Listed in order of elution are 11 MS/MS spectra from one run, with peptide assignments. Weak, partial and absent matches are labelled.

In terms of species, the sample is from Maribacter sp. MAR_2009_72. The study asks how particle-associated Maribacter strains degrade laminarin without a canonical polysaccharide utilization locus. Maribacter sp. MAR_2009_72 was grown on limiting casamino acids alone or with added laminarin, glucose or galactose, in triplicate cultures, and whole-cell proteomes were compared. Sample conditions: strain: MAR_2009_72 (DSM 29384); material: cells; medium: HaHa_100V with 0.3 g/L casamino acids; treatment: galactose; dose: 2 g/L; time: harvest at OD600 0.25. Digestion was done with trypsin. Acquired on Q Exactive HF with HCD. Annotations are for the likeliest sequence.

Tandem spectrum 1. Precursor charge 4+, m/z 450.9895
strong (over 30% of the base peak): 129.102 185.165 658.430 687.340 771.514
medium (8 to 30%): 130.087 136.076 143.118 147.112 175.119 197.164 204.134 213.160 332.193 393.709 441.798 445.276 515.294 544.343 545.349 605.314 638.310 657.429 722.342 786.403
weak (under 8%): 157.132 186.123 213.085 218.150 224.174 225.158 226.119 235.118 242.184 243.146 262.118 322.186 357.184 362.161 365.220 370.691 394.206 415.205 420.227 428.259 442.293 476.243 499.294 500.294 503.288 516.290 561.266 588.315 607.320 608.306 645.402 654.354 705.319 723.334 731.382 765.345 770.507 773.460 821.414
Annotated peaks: y1-H2O (129.10) | a2 (185.17) | b2 (213.16) | y1 (147.11) | imm(Y) (136.08) | y6 (722.34) | y1-NH3 (130.09) | b7-NH3^2 (332.19) | y11^2 (638.31) | y7 (821.41) | y3 (365.22) | y2 (218.15) | y5 (607.32) | y9^2 (561.27) | y6-NH3 (705.32)
Leading candidate: VIANKPGHYVN[Deamidated]NQFAK 0.40; alternatively VIANKPGHYVNN[Deamidated]QFAK 0.30; alternatively VIANKPGHYVNNQ[Deamidated]FAK 0.25

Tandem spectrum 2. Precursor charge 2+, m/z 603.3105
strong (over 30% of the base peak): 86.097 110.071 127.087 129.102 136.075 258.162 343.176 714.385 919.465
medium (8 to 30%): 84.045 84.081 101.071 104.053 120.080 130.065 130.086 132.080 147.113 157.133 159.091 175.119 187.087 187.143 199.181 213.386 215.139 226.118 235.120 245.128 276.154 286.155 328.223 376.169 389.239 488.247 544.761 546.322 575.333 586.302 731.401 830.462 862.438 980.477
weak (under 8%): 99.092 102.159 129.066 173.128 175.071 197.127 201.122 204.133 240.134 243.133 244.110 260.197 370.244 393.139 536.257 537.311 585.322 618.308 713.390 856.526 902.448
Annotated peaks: y9 (919.47) | imm(L/I) (86.10) | a2 (258.16) | y1-H2O (129.10) | b3 (343.18) | imm(W) (159.09) | y7 (731.40) | y1 (147.11) | b2 (286.16) | imm(K-NH3) (84.08) | imm(M) (104.05) | imm(Q) (101.07) | imm(Q-NH3) (84.05) | y1-NH3 (130.09) | y10-NH3^2 (544.76) | y8 (862.44) | y5 (546.32) | y2 (260.20) | int. WG (244.11) | y7-H2O (713.39) | y3-H2O (370.24)
Leading candidate: VWGMQGGTQLK at M+1 0.99
Molecular formula: C53H85N15O15S

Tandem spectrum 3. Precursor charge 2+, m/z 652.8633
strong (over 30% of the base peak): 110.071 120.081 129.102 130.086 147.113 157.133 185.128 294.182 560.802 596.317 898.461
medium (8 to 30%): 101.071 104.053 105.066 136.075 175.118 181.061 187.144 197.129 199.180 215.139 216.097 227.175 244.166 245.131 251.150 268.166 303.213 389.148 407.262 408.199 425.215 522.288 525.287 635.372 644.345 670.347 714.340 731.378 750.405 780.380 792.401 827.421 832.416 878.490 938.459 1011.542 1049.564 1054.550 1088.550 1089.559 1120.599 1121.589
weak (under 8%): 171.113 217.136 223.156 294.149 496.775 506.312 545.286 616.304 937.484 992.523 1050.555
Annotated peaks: no assignments
Leading candidate: no peptide assigned

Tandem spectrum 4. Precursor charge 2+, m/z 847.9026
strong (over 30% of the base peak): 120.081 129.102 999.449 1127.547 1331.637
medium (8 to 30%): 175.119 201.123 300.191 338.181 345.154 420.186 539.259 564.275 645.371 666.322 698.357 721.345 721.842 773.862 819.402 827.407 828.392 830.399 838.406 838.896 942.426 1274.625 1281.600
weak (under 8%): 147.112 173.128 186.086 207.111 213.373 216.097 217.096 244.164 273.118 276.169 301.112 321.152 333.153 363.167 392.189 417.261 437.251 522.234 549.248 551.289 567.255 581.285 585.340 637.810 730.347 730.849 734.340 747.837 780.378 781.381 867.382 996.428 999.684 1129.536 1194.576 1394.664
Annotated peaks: y8 (999.45) | y9 (1127.55) | imm(F) (120.08) | y11 (1331.64) | y12-NH3^2 (721.84) | y6 (827.41) | y1 (175.12) | y13^2 (773.86) | prec-NH3^2 (838.90) | y5 (698.36) | b4 (420.19) | y12-H2O^2 (721.35) | prec-H2O^2 (838.41) | y10 (1274.63) | y11^2 (666.32) | y2 (338.18) | b3-H2O (345.15) | y9^2 (564.28) | a5 (539.26) | y7 (942.43) | int. SQ (216.10) | int. QGF (333.15) | a4 (392.19) | y12^2 M+1 (730.85) | int. QG (186.09) | b8 (867.38) | y12^2 (730.35) | y4 (551.29) | b2-H2O (217.10) | y3 (437.25) | int. SQG (273.12) | int. FK (276.17) | y10^2 (637.81) | b5 (567.26) | a2 (207.11) | b5-H2O (549.25) | b3 (363.17) | b9 (996.43) | y2-NH3 (321.15)
Leading candidate: FSQGFKGDEFNVYR at M+1 0.99
Molecular formula: C78H108N20O23

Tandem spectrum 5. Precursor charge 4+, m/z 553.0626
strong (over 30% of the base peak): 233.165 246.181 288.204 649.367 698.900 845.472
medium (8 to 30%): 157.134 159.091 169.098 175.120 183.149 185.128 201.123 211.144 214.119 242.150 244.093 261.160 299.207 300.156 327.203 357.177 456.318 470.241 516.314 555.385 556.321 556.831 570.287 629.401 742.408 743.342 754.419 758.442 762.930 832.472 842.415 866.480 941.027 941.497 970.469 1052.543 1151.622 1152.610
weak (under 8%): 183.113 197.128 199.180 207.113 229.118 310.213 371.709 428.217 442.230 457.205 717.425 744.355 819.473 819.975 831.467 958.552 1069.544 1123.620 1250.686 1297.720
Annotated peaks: y11^2 (649.37) | y12^2 (698.90) | y2 (246.18) | y4 (456.32) | y13^2 (762.93) | b3 (214.12) | b6 (570.29) | y5 (555.39) | imm(W) (159.09) | y13-NH3^2 (754.42) | int. IDQ (357.18) | a4 (299.21) | b4 (327.20) | int. AID (300.16) | y14^2 M+1 (819.98) | int. AIDQ (428.22) | b5 (442.23) | y14^2 (819.47) | int. VPI (310.21) | y11 (1297.72)
Leading candidate: AAAIDQLQVWADRVDVPIVK at M+2 0.99
Molecular formula: C100H163N27O29

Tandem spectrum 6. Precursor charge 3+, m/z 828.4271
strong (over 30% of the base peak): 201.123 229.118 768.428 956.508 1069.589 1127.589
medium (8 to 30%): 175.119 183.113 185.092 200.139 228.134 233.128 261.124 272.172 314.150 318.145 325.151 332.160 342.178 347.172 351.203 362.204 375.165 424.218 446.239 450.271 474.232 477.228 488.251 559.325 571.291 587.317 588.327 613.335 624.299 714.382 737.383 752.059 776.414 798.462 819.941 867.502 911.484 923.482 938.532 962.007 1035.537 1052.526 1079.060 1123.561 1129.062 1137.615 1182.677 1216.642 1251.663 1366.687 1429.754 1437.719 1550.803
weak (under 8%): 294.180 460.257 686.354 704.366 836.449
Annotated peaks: a2 (201.12) | y21^2 (1127.59) | b2 (229.12) | y19^2 (1035.54) | y20^2 (1079.06) | y21^3 (752.06) | y17^2 (911.48) | y18^2 (962.01) | y10 (1123.56) | y8 (923.48) | y6 (737.38) | y5 (624.30) | y3 (362.20) | y9 (1052.53) | y13 (1437.72) | y4 (477.23) | int. PSF-H2O (314.15) | y12 (1366.69) | y11 (1251.66) | y14 (1550.80) | int. PSF (332.16) | y7 (836.45)
Leading candidate: VEPSFTGTLLADKAESVLFDNTK at M+1 0.99
Molecular formula: C111H176N26O38

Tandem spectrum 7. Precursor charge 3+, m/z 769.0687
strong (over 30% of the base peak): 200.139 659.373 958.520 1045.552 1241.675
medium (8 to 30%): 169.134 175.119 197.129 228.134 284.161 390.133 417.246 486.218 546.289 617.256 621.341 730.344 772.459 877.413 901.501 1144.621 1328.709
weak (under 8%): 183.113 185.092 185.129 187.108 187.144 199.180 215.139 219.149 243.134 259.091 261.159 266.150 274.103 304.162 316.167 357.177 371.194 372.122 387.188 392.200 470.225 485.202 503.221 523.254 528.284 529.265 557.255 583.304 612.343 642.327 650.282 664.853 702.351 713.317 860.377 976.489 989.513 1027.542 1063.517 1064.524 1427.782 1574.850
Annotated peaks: y9 (1045.55) | y11 (1241.68) | y8 (958.52) | a2 (200.14) | y5 (659.37) | y4 (546.29) | int. PV-CO (169.13) | y12 (1328.71) | y6 (772.46) | y10 (1144.62) | b6 (730.34) | b2 (228.13) | b4 (486.22) | y1 (175.12) | y3 (417.25) | y11^2 (621.34) | int. VSP (284.16) | int. PV (197.13) | b5 (617.26) | b7 (877.41) | y7 (901.50) | int. EEM (390.13) | int. SP (185.09) | b3 (357.18) | b6-NH3 (713.32) | y2 (304.16) | int. EE (259.09) | b8 (976.49) | int. IE (243.13) | y13 (1427.78) | int. SGE (274.10) | int. IEEM (503.22) | int. IE-CO (215.14) | int. PVSGE (470.23) | int. VSP-H2O (266.15) | y9-H2O (1027.54) | int. EEM-H2O (372.12) | int. VS (187.11) | int. SPVS (371.19) | y12^2 (664.85) | int. LF (261.16) | int. SGEL (387.19) | a6 (702.35) | y4-H2O (528.28) | b9 M+1 (1064.52) | b9 (1063.52) | y14 (1574.85) | y4-NH3 (529.27) | int. MLF (392.20)
Leading candidate: NIEEMLFVSPVSGELIEIER at M+1 0.99
Molecular formula: C102H166N24O34S

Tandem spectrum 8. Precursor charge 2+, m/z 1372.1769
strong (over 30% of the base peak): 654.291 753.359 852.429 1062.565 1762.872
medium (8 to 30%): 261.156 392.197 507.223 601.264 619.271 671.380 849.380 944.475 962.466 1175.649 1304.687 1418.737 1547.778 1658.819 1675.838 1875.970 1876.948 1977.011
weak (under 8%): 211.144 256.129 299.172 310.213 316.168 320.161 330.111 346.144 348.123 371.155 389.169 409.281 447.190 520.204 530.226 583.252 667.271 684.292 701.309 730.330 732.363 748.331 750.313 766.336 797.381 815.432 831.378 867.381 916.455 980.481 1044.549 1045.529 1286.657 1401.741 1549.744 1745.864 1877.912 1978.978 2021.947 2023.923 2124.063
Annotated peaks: y9 (1062.57) | y6 (753.36) | y5 (654.29) | y15 (1762.87) | y7 (852.43) | y10 (1175.65) | y4 (507.22) | y12 (1418.74) | y17 (1977.01) | y13 (1547.78) | y3 (392.20) | y2 (261.16) | b6 (619.27) | y16 (1875.97) | y14-NH3 (1658.82) | b8-H2O (849.38) | b9-H2O (962.47) | b6-H2O (601.26) | int. PIVVFD (671.38) | y11 (1304.69) | y14 (1675.84) | int. PIV (310.21) | y18 (2124.06) | y9-NH3 (1045.53) | int. PIVV (409.28) | b7 (766.34) | b5-H2O (530.23) | b3 (346.14) | b7-H2O (748.33) | b9 (980.48) | b4 (447.19) | int. LP (211.14) | int. DTTA (389.17) | y9-H2O (1044.55) | int. MDT (348.12) | int. MDT-H2O (330.11) | int. TAF (320.16)
Leading candidate: VMDTTAFTLSQENELPIVVFDMNK at M+1 0.99
Molecular formula: C121H192N28O40S2

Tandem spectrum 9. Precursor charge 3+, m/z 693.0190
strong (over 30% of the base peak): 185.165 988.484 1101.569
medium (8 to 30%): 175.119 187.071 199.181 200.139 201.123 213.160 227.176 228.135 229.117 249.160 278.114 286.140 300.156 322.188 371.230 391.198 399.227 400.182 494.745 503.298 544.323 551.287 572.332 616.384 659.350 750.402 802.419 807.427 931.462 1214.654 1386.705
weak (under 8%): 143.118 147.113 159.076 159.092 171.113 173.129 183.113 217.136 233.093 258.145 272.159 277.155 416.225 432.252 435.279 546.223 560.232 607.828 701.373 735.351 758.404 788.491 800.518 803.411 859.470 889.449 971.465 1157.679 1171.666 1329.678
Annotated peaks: y8 (988.48) | y9 (1101.57) | int. LGD (286.14) | int. II-CO (199.18) | b3 (300.16) | y6 (802.42) | int. YN (278.11) | y12 (1386.71) | y1 (175.12) | y4 (572.33) | int. NL (228.14) | int. DI-CO (201.12) | int. NL-CO (200.14) | y7 (931.46) | int. II (227.18) | int. IY-CO (249.16) | y9^2 (551.29) | int. NLGD (400.18) | y10 (1214.65) | y2 (322.19) | int. IYN (391.20) | b2 (187.07) | y8^2 (494.75) | int. LGDI (399.23) | y13^2 (750.40) | int. DI (229.12) | y14^2 (807.43) | y5 (701.37) | a3 (272.16) | a2 (159.08) | int. IY (277.16) | int. LG-CO (143.12) | b5-NH3 (560.23) | y11 (1329.68) | y8-NH3 (971.47) | y10^2 (607.83) | int. LG (171.11)
Leading candidate: ADIYNLGDIIGETEHLFR at M+1 0.98
Molecular formula: C93H142N24O30

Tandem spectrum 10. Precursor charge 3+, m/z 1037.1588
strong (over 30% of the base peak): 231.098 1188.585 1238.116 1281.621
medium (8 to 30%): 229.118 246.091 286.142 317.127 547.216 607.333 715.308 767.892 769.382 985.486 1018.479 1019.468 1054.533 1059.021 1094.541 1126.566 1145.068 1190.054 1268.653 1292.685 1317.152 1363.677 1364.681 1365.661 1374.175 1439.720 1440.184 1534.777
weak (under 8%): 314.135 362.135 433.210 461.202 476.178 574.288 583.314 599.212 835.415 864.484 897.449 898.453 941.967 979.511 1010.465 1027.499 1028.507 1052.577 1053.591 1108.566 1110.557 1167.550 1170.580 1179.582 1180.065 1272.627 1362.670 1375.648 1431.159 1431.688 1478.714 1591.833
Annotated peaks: y21^2 (1188.59) | y23^2 (1281.62) | b2 (231.10) | y22^2 (1238.12) | y18^2 (1059.02) | y20^2 (1145.07) | y24^2 (1317.15) | y9 (1126.57) | y19^2 (1094.54) | y25^2 (1374.18) | y4 (607.33) | y17^2 (985.49) | y25-NH3^2 (1365.66) | b5 (547.22) | int. ID (229.12) | int. MN (246.09) | int. MNA (317.13) | b7-H2O (715.31) | y21-H2O^2 (1179.58) | y9-H2O (1108.57) | y21-NH3^2 (1180.07) | b3 (362.14) | y16^2 (941.97) | y23-H2O^2 (1272.63) | y8 M+1 (1028.51) | y8 (1027.50) | y26-NH3^2 (1431.16) | b4 (476.18) | y8-NH3 (1010.47)
Leading candidate: TEMNASVSTAFSTLANEIDVFSADEFRR at M+1 0.99
Molecular formula: C133H206N36O48S

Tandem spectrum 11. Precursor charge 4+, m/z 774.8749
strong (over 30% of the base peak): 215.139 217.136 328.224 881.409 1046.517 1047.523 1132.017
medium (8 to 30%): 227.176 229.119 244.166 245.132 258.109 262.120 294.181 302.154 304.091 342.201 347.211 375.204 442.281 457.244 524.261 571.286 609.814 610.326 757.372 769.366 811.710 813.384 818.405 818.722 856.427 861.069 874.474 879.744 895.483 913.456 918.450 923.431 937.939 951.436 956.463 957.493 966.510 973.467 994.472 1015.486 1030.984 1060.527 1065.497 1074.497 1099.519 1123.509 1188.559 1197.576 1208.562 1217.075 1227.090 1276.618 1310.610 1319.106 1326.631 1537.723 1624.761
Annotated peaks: b2 (215.14) | b3 (328.22) | int. LM-CO (217.14) | y19^2 (1132.02) | y14^2 (881.41) | y7 (913.46) | y8 (1060.53) | y21^2 (1217.08) | y12^2 (769.37) | int. GFG (262.12) | y23^2 (1319.11) | y5 (757.37) | y18^2 (1074.50) | y21^3 (811.71) | int. LM (245.13) | y12 (1537.72) | int. LMG (302.15) | y13 (1624.76) | y24^3 (923.43) | y2 (294.18) | y6 (856.43) | int. LD (229.12) | y19-NH3^2 (1123.51) | y16^2 (973.47) | y4 (571.29) | y23^3 (879.74) | y9 (1197.58) | y18-H2O^2 (1065.50) | y21-NH3^2 (1208.56) | int. IL (227.18) | y15^2 (937.94) | y17^2 (1030.98) | y3 (457.24) | y10 (1326.63) | y20^2 (1188.56) | y23-NH3^2 (1310.61) | int. GFGL (375.20)
Leading candidate: TILMGFGLDSDAIHSPNEHFGVWNYFK at M+1 0.99
Molecular formula: C144H203N35O40S